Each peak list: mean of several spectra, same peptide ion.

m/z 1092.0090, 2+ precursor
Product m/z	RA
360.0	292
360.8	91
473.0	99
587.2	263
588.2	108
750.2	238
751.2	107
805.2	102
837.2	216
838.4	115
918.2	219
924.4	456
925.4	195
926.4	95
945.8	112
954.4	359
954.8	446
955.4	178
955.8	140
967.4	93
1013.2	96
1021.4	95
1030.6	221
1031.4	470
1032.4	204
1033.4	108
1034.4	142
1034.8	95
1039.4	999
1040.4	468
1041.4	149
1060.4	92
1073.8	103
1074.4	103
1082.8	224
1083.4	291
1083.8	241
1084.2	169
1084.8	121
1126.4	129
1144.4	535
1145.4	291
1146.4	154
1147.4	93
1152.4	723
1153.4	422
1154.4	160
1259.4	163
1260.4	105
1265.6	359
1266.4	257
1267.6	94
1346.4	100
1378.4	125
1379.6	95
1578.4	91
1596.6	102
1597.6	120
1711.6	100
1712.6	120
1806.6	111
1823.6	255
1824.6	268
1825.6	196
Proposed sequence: DC(cam)PVDM(ox)ALLLDSSYNIGQR (secure)
PTMs: carbamidomethylation on C2 and oxidation on M6 | Monoisotopic mass: 2182.0035 Da | Matched intensity: 71% | Backbone bonds with an ion: 12 of 18 | Order taken from the database: P3-V4, D5-A7, Y14-N15, G17-R19
Fragment ions: 360.0 (y3+), 473.0 (y4+), 587.2 (y5+ or b5+), 750.2 (y6+), 751.2 (y6+ iso1), 805.2 (b7+), 837.2 (y7+), 918.2 (b8+), 924.4 (y8+), 925.4 (y8+ iso1), 954.8 (y17++), 1013.2 (b9-H2O+), 1021.4 (y9-H2O+), 1031.4 (b9+), 1032.4 (b9+ iso1), 1034.4 (y18++), 1039.4 (y9+), 1040.4 (y9+ iso1), 1082.8 (p-H2O++), 1126.4 (b10-H2O+), 1144.4 (b10+), 1145.4 (b10+ iso1), 1152.4 (y10+), 1153.4 (y10+ iso1), 1259.4 (b11+), 1260.4 (b11+ iso1), 1265.6 (y11+), 1266.4 (y11+ iso1), 1346.4 (b12+), 1378.4 (y12+), 1379.6 (y12+ iso1), 1596.6 (b14+ or y14+), 1711.6 (y15+), 1712.6 (y15+ iso1), 1806.6 (b16-NH3+), 1823.6 (b16+), 1824.6 (b16+ iso1)

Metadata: The biological material was derived from Danio rerio. The spectra were recorded with CID fragmentation. Fragment masses are of low resolution, good to about 0.5 m/z.